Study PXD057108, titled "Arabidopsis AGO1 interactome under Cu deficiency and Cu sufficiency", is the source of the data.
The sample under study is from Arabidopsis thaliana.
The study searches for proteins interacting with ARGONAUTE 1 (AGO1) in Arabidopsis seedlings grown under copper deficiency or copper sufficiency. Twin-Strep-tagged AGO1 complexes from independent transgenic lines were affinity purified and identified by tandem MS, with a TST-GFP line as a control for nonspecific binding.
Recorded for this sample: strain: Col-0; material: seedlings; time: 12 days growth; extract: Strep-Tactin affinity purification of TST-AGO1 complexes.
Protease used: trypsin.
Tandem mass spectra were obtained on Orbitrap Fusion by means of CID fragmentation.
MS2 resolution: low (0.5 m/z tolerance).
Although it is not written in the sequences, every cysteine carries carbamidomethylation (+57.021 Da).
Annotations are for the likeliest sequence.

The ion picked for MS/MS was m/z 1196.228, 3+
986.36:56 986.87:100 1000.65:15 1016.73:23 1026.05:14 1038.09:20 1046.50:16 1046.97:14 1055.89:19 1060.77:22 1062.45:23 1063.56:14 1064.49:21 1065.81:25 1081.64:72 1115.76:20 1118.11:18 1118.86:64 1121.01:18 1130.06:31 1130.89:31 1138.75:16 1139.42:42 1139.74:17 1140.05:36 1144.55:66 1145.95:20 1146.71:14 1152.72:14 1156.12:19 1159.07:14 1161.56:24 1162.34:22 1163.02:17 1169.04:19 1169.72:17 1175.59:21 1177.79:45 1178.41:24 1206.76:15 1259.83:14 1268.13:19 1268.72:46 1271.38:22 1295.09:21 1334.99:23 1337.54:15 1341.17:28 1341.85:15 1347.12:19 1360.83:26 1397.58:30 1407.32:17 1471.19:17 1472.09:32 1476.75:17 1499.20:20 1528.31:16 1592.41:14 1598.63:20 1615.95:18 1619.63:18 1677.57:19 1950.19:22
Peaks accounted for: 1046.50: y10; 1175.59: y11; 1360.83: y13; 986.87: y20++; 1163.02: y23++; 1268.13: y25++; 1347.12: y27++; 1397.58: y28++; 1471.19: y29++; 1177.79: b24++; 1206.76: b25++; 1271.38: b26++; 1598.63: b16-NH3; 1169.04: b24-H2O++
Leading candidate: M[+15.9949]SPGGSIFTSAPNQSHPPGSASDKGESGPGEPPHLR
Conf.: 0.90
Mods: oxidation on M1 | Elemental formula: C151H232N46O54S | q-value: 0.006 | Order not fixed by the main ion series: M1-I7, S10-A11, P12-N13, Q14-H16, P17-D23, S27-R36